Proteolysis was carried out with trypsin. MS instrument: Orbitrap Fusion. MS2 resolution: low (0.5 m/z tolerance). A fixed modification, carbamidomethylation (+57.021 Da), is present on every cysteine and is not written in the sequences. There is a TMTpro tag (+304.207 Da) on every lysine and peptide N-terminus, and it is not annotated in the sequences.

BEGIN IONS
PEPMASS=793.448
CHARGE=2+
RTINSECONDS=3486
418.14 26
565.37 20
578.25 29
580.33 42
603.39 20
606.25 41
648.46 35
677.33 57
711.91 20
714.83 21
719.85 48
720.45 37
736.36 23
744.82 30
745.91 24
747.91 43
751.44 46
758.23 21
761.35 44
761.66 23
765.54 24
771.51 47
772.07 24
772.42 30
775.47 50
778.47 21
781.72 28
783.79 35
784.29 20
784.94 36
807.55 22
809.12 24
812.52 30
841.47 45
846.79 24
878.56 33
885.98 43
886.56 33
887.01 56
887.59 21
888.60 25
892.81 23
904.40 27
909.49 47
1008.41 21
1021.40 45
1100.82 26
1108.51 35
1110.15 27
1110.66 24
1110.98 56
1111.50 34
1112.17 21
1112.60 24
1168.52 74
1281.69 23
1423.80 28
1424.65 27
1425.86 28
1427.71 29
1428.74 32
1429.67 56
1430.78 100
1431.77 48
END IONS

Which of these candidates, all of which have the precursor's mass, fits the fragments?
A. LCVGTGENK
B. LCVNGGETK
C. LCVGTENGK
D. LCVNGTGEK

Final answer: A, LCVGTGENK.

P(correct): 0.99
Fragment assignments: y2 = 565.37; y4 = 751.44; y6 = 909.49; y7 = 1008.41; y8 = 1168.52; b1 = 418.14; b2 = 578.25; b3 = 677.33; b7 = 1021.40; precursor-H2O^2+ = 784.29